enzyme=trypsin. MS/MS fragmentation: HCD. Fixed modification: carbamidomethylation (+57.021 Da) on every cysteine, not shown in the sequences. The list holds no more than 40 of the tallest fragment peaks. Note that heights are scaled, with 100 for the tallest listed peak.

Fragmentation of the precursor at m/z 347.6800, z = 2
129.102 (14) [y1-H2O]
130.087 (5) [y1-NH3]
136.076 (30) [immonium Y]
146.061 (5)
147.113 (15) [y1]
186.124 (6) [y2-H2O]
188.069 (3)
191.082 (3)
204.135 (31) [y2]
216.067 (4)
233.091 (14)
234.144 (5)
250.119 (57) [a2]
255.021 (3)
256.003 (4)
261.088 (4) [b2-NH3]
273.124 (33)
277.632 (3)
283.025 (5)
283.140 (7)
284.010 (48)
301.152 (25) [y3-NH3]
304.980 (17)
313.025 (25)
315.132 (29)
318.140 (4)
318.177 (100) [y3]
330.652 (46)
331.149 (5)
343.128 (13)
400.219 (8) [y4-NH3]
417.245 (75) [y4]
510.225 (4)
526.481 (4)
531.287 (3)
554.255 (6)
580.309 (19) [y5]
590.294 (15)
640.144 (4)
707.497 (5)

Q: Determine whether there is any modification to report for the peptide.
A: No modification to report.

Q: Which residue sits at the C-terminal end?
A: K, lysine.

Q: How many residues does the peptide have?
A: The peptide is 6 residues long.

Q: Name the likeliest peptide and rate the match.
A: NYVNGK - 99%

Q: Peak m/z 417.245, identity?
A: The ion observed at m/z 417.245 is y4. It represents the last 4 residues (VNGK), charge 1+.

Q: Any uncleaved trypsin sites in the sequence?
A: None were missed.